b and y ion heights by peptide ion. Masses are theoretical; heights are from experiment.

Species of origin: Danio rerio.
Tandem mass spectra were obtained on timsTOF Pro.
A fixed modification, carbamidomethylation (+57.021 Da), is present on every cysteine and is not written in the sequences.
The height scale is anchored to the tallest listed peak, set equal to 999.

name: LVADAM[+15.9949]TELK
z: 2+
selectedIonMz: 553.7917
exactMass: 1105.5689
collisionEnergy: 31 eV
Mz: [993.49,894.42,847.39,823.39,708.36,637.32,617.30,490.29,399.22,389.24,284.20,260.20,213.16]
y: [393,999,324,504,359,213,282,580,563,470,393,546,265]
label: ["y9","y8","b8","y7","y6","y5","b6","y4","b4","y3","b3","y2","b2"]

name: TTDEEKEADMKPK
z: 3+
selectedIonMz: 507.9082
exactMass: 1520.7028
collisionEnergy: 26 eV
Mz: [818.41,710.83,689.37,660.31,618.33,538.28,510.21,503.30,244.17]
y: [454,999,409,757,787,848,681,288,878]
label: ["y7","y12++","y6","y11++","y5","y9++","b9++","y4","y2"]

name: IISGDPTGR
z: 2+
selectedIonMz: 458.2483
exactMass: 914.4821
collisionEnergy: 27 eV
Mz: [802.41,689.32,684.36,602.29,545.27,430.24,333.19,227.18]
y: [64,466,29,39,80,999,132,235]
label: ["y8","y7","b7","y6","y5","y4","y3","b2"]

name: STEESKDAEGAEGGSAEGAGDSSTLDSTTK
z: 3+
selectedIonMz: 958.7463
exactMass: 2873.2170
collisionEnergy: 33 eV
Mz: [1368.61,1343.58,1239.57,1234.51,1055.42,1054.49,949.42,885.39,882.36,848.36,818.33,792.36,777.33,763.84,436.24,383.20,349.21]
y: [583,300,350,483,166,999,599,882,450,649,350,300,333,749,300,616,616]
label: ["y14","y28++","y13","b12","b23++","y10","y21++","y19++","b19++","b8","b17++","y17++","b7","y16++","y4","y7++","y3"]

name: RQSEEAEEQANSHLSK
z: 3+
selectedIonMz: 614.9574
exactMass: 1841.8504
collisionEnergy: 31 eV
Mz: [1272.55,1158.50,1142.54,1087.47,1013.50,959.41,884.46,848.88,830.36,805.36,756.40,748.82,701.32,685.36,680.29,630.28,607.29,579.75,571.78,571.32,544.24,507.25,501.24,484.29,480.21,442.73,415.69,378.70,372.20,351.16,347.23,315.65,286.16,285.17,251.12,234.14]
y: [68,34,111,89,80,396,262,66,999,75,682,82,999,435,17,858,84,160,77,269,66,95,418,136,164,51,94,237,68,58,228,104,118,136,123,118]
label: ["b11","b10","y10","b9","y9","b8","y8","b15++","b7","b14++","y7","b13++","b6","y6","b12++","b5","y11++","b10++","y10++","y5","b9++","y9++","b4","y4","b8++","y8++","b7++","y7++","b3","b6++","y3","b5++","y5++","b2","b4++","y2"]

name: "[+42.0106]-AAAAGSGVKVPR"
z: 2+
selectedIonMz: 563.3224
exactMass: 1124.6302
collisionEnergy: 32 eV
Mz: [1012.59,941.55,870.52,854.47,799.48,742.46,655.42,627.31,598.40,528.24,499.34,471.22,384.19,371.24,327.17,272.17,256.13]
y: [42,194,999,205,892,170,624,62,267,45,825,76,458,385,413,31,270]
label: ["y11","y10","y9","b10","y8","y7","y6","b8","y5","b7","y4","b6","b5","y3","b4","y2","b3"]

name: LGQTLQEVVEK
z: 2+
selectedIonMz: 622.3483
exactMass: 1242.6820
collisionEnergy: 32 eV
Mz: [1130.61,945.53,869.47,844.48,731.39,641.36,603.33,474.29,400.22,375.22,299.17,276.16]
y: [427,528,146,483,236,146,292,236,999,528,460,213]
label: ["y10","y8","b8","y7","y6","b6","y5","y4","b4","y3","b3","y2"]

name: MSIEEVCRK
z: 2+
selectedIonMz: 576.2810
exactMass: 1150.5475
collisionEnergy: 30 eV
Mz: [1020.51,1005.45,933.48,820.40,691.36,689.32,590.25,562.31,463.24,461.21,332.16,303.21,219.08]
y: [305,42,282,999,601,88,199,578,458,134,402,153,106]
label: ["y8","b8","y7","y6","y5","b6","b5","y4","y3","b4","b3","y2","b2"]

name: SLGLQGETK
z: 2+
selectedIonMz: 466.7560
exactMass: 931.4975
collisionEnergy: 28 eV
Mz: [845.47,732.39,675.37,562.28,434.22,377.20,258.14,248.16]
y: [152,999,120,436,828,247,70,316]
label: ["y8","y7","y6","y5","y4","y3","b3","y2"]

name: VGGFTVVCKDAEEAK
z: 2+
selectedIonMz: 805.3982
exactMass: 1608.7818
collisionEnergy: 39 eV
Mz: [1249.61,1148.56,1063.52,1049.49,950.42,948.50,820.40,790.39,662.30,660.37,561.30,547.27,476.24,462.23,361.19,347.19,218.15,214.12]
y: [859,386,158,683,561,438,368,771,999,841,508,175,929,894,158,999,403,158]
label: ["y11","y10","b10","y9","y8","b9","b8","y7","y6","b7","b6","y5","y4","b5","b4","y3","y2","b3"]